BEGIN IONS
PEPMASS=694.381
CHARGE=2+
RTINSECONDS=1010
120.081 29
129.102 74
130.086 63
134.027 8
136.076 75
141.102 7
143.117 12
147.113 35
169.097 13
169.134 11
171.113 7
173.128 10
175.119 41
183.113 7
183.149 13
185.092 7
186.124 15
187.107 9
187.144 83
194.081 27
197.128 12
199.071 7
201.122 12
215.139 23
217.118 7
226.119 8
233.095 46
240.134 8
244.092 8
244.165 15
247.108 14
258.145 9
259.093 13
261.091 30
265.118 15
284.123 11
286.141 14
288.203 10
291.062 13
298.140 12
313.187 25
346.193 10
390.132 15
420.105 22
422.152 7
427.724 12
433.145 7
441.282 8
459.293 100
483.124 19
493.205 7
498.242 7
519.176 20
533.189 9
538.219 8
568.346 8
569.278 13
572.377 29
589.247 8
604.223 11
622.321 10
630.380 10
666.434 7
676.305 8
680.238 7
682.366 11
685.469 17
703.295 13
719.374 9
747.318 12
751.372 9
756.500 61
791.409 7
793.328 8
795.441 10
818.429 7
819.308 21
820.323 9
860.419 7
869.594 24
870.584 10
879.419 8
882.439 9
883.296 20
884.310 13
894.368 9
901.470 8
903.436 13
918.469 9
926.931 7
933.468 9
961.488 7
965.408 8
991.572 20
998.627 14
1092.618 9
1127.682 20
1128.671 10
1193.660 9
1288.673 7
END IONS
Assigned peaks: 147.113 -> y(1), 459.293 -> y(4), 572.377 -> y(5), 685.469 -> y(6), 756.500 -> y(7), 998.627 -> y(9), 1127.682 -> y(10), 1288.673 -> y(11), 261.091 -> b(2), 390.132 -> b(3), 519.176 -> b(4), 703.295 -> b(6), 129.102 -> y(1)-H2O, 130.086 -> y(1)-NH3, 441.282 -> y(4)-H2O, 233.095 -> a(2), 313.187 -> PSK internal, 420.105 -> C[+58.0055]EE internal, 533.189 -> C[+58.0055]EEI internal
Best match: VC[+58.0055]EEIAIIPSKK, 90%
Precursor neutral mass: 1386.747 Da

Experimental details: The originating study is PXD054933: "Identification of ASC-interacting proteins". Sample species: Mus musculus. Sample details: material: bone marrow-derived macrophages; genotype: Asc knockout; treatment: LPS plus ATP; dose: LPS 500 ng/mL, ATP 5 mM; extract: anti-ASC immunoprecipitation. The proteins underwent trypsin digestion. Spectra were acquired by HCD fragmentation; the instrument was Q Exactive HF.